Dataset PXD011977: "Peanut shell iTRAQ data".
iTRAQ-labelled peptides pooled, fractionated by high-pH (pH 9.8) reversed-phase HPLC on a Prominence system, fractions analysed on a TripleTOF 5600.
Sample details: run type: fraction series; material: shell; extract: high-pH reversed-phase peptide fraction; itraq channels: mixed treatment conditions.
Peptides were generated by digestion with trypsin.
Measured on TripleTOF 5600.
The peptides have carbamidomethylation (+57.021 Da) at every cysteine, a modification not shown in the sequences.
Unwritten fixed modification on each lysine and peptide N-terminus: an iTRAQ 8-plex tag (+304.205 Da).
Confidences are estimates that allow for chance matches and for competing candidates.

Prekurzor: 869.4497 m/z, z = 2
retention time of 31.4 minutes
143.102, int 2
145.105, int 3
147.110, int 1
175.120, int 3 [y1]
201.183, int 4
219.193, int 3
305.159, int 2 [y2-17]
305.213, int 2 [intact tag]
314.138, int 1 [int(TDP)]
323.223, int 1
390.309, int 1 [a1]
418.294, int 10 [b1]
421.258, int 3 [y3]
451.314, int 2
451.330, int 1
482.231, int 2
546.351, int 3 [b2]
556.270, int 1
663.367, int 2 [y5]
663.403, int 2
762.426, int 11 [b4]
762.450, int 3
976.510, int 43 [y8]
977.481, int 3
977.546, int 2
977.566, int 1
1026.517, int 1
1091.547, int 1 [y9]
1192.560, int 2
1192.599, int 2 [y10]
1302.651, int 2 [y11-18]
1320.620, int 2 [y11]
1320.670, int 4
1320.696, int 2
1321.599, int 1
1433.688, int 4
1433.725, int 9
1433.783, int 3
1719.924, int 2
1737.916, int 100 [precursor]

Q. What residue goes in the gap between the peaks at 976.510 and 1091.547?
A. The residue matching the gap of 115.037 is aspartate (D), residue mass 115.027.

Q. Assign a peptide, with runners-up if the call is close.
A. {"LQTDPSELEVFR": "99%"}